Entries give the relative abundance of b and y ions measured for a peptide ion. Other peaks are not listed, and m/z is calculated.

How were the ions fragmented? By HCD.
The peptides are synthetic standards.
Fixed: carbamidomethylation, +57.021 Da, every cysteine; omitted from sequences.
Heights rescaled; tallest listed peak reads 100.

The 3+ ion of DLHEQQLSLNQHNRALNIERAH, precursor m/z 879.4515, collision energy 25
156.0768 19 y1
366.1772 44 b3
495.2198 31 b4
623.2784 12 b5
665.8580 8 y11 2+
751.3369 10 b6
786.9088 19 y13 2+
843.4507 8 y14 2+
864.4210 19 b7
886.9668 54 y15 2+
892.9430 10 b15 2+
943.5088 52 y16 2+
1007.5381 48 y17 2+
1063.0485 10 b18 2+
1071.5674 63 y18 2+
1127.5698 10 b19 2+
1136.0887 100 y19 2+
1204.6182 10 y20 2+

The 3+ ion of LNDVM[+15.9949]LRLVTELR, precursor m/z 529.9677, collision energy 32
175.1190 8 y1
228.1343 14 b2
288.2030 28 y2
343.1612 5 b3
417.2456 1 y3
443.7771 4 y7 2+
500.3191 11 y8 2+
518.2933 13 y4
573.8368 28 y9 2+
617.3617 2 y5
623.3710 32 y10 2+
680.8845 81 y11 2+
737.9059 100 y12 2+

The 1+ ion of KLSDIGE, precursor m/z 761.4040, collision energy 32
148.0604 3 y1
205.0819 11 y2
242.1863 18 b2
318.1660 20 y3
329.2183 28 b3
433.1929 3 y4
444.2453 100 b4
520.2249 15 y5
557.3293 74 b5
614.3508 16 b6
633.3090 5 y6

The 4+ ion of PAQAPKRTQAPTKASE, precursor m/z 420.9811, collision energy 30
148.0604 44 y1
169.0972 22 b2
235.0925 47 y2
297.1557 49 b3
306.1296 5 y3
316.6661 45 y6 2+
326.8542 5 b9 3+
350.5332 15 b10 3+
368.1928 29 b4
382.8841 11 b11 3+
416.5667 7 b12 3+
425.7483 11 b8 2+
438.5772 11 y12 3+
459.2650 5 b13 3+
462.2563 16 y13 3+
482.9440 15 b14 3+
489.7776 16 b9 2+
504.9425 5 y14 3+
511.9547 7 b15 3+
525.2961 27 b10 2+
528.6215 100 y15 3+
535.2722 27 y5
544.7884 5 y10 2+
608.8359 13 y11 2+
624.3464 27 b12 2+
632.3250 78 y6
657.3622 53 y12 2+
688.3939 7 b13 2+
692.8808 33 y13 2+
703.3621 5 y7

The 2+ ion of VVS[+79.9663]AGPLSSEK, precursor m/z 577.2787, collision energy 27
147.1128 7 y1
199.1441 40 b2
276.1554 2 y2
330.6818 6 y6 2+
359.1925 2 y7 2+
363.1874 9 y3
366.1425 10 b3
450.2195 18 y4
494.2010 3 b5
527.7444 10 y10 2+
563.3035 2 y5
660.3563 30 y6
717.3777 54 y7
788.4149 23 y8
955.4132 100 y9

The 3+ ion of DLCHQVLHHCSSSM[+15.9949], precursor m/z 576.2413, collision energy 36
166.0532 100 y1
229.1183 10 b2
253.0853 29 y2
340.1173 2 y3
389.1489 6 b3
427.1493 2 y4
502.2426 4 b8 2+
526.2078 8 b4
537.2288 3 y9 2+
570.7720 11 b9 2+
601.2581 1 y10 2+
650.7874 9 b10 2+
654.2664 15 b5
669.7875 2 y11 2+
694.3033 7 b11 2+
737.8193 4 b12 2+
749.8029 2 y12 2+
753.3348 13 b6
866.4189 9 b7
1003.4778 9 b8
1140.5367 1 b9

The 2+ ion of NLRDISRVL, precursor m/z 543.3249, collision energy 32
132.1019 19 y1
228.1343 15 b2
231.1703 13 y2
384.2354 14 b3
387.2714 5 y3
428.2434 100 b7 2+
429.7614 11 y7 2+
474.3035 26 y4
477.7776 27 b8 2+
486.3035 15 y8 2+
499.2623 43 b4
587.3875 50 y5
612.3464 15 b5
699.3784 10 b6
702.4145 60 y6

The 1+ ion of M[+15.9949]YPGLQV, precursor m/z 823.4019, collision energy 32
246.1448 14 y2
311.1060 14 b2
359.2289 4 y3
408.1588 4 b3
416.2504 1 y4
465.1802 8 b4
513.3031 100 y5
578.2643 8 b5
676.3665 3 y6
706.3229 2 b6

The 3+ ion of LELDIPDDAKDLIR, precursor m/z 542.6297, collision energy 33
175.1190 6 y1
243.1339 37 b2
288.2030 1 y2
356.2180 2 b3
358.2267 3 y6 2+
401.2871 4 y3
415.7402 3 y7 2+
471.2449 5 b4
473.2536 5 y8 2+
516.3140 6 y4
521.7800 100 y9 2+
578.3220 22 y10 2+
635.8355 10 y11 2+
644.4090 4 y5
692.3776 18 y12 2+
715.4461 6 y6
756.8989 4 y13 2+
830.4730 7 y7
945.5000 7 y8
1042.5527 43 y9
1155.6368 1 y10